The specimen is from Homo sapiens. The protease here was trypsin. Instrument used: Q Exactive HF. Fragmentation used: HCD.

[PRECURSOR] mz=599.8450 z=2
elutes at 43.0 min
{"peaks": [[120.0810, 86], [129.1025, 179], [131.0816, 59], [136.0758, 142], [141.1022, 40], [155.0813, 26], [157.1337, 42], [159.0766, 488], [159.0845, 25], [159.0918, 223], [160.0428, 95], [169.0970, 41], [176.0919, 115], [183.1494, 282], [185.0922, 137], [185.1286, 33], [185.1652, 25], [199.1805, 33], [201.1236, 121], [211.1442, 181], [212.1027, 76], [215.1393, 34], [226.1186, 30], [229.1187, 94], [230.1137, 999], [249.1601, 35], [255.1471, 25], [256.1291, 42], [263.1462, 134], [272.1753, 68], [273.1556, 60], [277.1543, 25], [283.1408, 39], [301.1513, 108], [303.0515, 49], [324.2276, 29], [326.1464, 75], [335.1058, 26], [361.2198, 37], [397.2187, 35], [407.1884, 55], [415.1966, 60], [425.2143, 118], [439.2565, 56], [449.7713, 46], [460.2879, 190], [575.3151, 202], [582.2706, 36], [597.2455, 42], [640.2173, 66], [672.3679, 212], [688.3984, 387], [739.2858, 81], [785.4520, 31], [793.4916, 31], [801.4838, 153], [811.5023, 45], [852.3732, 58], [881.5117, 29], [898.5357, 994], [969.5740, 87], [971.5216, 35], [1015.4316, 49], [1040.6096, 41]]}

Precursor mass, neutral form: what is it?
With 1.00728 as the proton mass, (m/z − 1.00728) × 2 = 1197.675 Da.

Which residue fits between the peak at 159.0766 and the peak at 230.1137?
The two peaks differ by 71.0371; this matches alanine (A), residue mass 71.0371.

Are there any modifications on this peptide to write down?
No modification to report.

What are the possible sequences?
TGAAPIIDVVRS
ID confidence: firm, 99%
Lower-ranked matches: none

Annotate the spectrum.
131.0816 a2 | 141.1022 internal AP-CO | 159.0766 b2 | 169.0970 internal AP | 183.1494 internal PI-CO | 201.1236 internal ID-CO | 211.1442 internal PI | 212.1027 b3-H2O | 229.1187 internal ID | 230.1137 b3 | 273.1556 a4 | 283.1408 b4-H2O | 301.1513 b4 | 324.2276 internal PII | 361.2198 y3 | 439.2565 internal PIID | 449.7713 y8(2+) | 460.2879 y4 | 575.3151 y5 | 688.3984 y6 | 801.4838 y7 | 881.5117 y8-NH3 | 898.5357 y8 | 969.5740 y9 | 1040.6096 y10